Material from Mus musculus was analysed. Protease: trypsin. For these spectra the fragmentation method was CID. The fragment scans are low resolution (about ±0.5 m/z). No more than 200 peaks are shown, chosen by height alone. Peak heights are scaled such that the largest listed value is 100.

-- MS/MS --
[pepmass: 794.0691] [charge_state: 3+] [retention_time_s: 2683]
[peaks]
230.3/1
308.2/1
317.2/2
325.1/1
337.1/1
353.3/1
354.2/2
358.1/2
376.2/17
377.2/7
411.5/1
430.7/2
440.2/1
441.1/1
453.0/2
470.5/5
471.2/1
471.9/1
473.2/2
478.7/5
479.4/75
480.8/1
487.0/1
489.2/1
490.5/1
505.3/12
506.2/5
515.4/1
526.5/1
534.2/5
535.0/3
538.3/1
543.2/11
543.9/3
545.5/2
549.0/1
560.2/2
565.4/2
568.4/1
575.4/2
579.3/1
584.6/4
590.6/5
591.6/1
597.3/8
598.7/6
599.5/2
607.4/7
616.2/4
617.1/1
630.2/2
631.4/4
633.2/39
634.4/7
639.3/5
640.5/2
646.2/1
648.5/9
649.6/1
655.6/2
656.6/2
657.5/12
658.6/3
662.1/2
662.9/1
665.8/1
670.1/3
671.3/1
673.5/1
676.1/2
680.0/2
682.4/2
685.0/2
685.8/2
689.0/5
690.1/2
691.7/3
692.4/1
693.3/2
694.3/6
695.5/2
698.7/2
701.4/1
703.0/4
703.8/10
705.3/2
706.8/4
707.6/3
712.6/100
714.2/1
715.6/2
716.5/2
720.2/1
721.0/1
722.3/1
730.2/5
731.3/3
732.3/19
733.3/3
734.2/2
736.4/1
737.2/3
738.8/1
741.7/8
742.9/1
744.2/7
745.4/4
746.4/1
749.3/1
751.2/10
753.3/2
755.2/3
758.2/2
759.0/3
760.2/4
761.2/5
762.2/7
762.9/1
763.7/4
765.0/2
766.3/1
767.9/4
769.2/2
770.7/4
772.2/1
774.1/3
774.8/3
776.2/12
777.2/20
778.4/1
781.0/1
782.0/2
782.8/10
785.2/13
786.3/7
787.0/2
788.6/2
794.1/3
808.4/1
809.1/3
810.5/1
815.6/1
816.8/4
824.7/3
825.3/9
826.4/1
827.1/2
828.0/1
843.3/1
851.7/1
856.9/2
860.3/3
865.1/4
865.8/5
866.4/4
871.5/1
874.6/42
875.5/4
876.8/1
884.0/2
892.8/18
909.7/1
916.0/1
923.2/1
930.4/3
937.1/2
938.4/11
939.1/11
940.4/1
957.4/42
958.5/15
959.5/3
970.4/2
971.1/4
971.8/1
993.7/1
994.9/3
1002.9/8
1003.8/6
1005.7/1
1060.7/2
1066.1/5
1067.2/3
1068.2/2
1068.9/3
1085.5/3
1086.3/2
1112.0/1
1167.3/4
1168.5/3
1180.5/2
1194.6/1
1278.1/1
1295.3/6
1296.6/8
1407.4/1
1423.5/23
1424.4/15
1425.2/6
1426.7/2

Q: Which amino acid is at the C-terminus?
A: Residue: lysine (K).

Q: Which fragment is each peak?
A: 376.2 is y1 +K[+229.1629]; 505.3 is y2 +E; 633.2 is y3 +Q; 732.3 is y4 +V; 860.3 is y5 +Q; 957.4 is y6 +P; 479.4 is y6 2+; 1085.5 is y7 +Q; 543.2 is y7 2+; 657.5 is y9 2+ +TQ; 892.8 is y13 2+; 970.4 is y14 2+ +R; 597.3 is b5; 694.3 is b6 +P; 809.1 is b7 +D; 1167.3 is b10 +QET; 648.5 is b11 2+ +Q; 1423.5 is b12 +Q; 825.3 is b14 2+ +PQ; 874.6 is b15 2+ +V; 938.4 is b16 2+ +Q; 1002.9 is b17 2+ +E; 777.2 is y11-H2O 2+; 712.6 is b12 2+ or y16 3+; 506.2 is y2 iso1; 634.4 is y3 iso1; 733.3 is y4 iso1; 958.5 is y6 iso1; 1086.3 is y7 iso1; 1168.5 is b10 iso1; 1424.4 is b12 iso1

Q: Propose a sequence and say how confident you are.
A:
1) DEPVRPDQETQQPQVQEK[+229.1629] - 99%

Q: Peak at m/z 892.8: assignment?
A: The identity of the m/z 892.8 peak is y13 2+: the last 13 residues (PDQETQQPQVQEK), charge 2+.

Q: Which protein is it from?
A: TP53-binding protein 1 (Tp53bp1, P70399), residues 832 to 849 (other genes whose proteins hold it: 1).